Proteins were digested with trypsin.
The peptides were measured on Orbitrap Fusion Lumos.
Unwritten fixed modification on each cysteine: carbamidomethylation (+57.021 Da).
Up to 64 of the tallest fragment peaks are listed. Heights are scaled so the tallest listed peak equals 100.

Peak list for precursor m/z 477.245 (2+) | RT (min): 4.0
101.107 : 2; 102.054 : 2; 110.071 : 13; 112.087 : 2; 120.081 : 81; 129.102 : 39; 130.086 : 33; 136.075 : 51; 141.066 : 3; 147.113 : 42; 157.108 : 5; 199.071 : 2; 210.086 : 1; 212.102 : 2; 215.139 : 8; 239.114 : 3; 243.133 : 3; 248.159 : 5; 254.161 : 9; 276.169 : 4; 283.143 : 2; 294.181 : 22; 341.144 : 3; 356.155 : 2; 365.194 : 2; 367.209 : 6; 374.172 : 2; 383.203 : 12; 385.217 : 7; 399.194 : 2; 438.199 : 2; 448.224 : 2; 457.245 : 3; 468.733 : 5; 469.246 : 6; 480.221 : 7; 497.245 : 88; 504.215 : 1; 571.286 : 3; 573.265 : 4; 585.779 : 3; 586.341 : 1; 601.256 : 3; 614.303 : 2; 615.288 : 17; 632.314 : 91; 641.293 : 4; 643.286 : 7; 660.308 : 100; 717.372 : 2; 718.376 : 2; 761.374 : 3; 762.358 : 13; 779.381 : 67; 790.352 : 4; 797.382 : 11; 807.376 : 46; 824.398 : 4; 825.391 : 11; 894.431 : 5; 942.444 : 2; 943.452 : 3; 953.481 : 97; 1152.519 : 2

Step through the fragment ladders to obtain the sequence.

The precursor at m/z 477.245, charge 2+, has a neutral mass of 952.475 Da.

From a start of water plus a proton (19.018), the y ions read from the C-terminal end:
y1 147.113: +128.095 = K
y2 294.181: +147.068 = F
y3 457.245: +163.064 = Y
y4 571.286: +114.041 = N
y6 797.382: +226.096 = a gap, perhaps E + P
Subtracting the last y ion from MH+: 156.10 = R

b series from the N-terminal end, starting value H+ (1.007):
b2 254.161: +253.154 = a gap, perhaps P + R
b3 383.203: +129.042 = E
b4 497.245: +114.042 = N
b5 660.308: +163.063 = Y
b6 807.376: +147.068 = F
Interval from the last b ion to the full peptide (MH+ less H2O): 128.10 = K

b 254.161 plus y 797.382 differs from the neutral mass plus two protons by 97.05 = P

The matched peptide reads RPENYFK and has a calculated mass of 952.477 Da.

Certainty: 0.99
Assigned peaks:
147.11 y_1
294.18 y_2
457.25 y_3
571.29 y_4
797.38 y_6
399.19 y_6^2+
254.16 b_2
383.20 b_3
497.25 b_4
660.31 b_5
807.38 b_6
129.10 y_1-18
130.09 y_1-17
276.17 y_2-18
365.19 b_3-18
480.22 b_4-17
643.29 b_5-17
790.35 b_6-17
632.31 a_5
779.38 a_6
468.73 precursor-17^2+
953.48 precursor
341.14 internal-PEN
101.11 immonium K
102.05 immonium E
112.09 immonium R-17
120.08 immonium F
136.08 immonium Y